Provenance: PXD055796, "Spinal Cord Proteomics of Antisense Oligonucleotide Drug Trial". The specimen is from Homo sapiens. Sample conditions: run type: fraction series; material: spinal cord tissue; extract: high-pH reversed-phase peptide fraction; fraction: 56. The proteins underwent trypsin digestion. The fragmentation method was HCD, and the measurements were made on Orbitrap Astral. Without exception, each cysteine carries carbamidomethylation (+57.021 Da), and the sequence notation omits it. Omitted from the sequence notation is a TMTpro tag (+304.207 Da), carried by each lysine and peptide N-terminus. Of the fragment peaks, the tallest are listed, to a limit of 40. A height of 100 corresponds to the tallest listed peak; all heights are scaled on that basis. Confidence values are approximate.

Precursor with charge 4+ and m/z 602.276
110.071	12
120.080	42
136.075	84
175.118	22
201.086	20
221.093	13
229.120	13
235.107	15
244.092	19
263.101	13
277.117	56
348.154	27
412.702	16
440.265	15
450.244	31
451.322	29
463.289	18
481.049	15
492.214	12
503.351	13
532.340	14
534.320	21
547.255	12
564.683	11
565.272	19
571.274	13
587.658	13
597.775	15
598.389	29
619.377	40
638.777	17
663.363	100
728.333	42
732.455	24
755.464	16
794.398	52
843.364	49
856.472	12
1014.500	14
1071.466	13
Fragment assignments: y(1) +R (175.118), y(3) +FQ (450.244), y(4) +D (565.272), y(5) +Y (728.333), y(6) +D (843.364), y(8) +DL (1071.466), b(2) +SA (463.289), b(3) +A (534.320), b(4) +E (663.363), b(5) +M (794.398), b(7) +YG (1014.500), y(4)-H2O (547.255), prec-H2O++++ (597.775), internal AE (201.086), internal YG (221.093), internal DL (229.120), internal SF (235.107), internal FD (263.101), imm(F) (120.080), imm(Y) (136.075)
Best match: SAAEMYGSSFDLDYDFQR [0.99]
Modifications: only the fixed ones | Theoretical neutral mass: 2405.0806 Da | Intensity explained: 60% | Bonds covered: 11 of 17 | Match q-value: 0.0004 | Protein match: Isoform C1 of Heterogeneous nuclear ribonucleoproteins C1/C2 (HNRNPC, P07910-2) | Protein positions: 100-117 | Order not fixed by the main ion series: S1-A2, Y6-G7, S8-F10, D11-L12, F16-Q17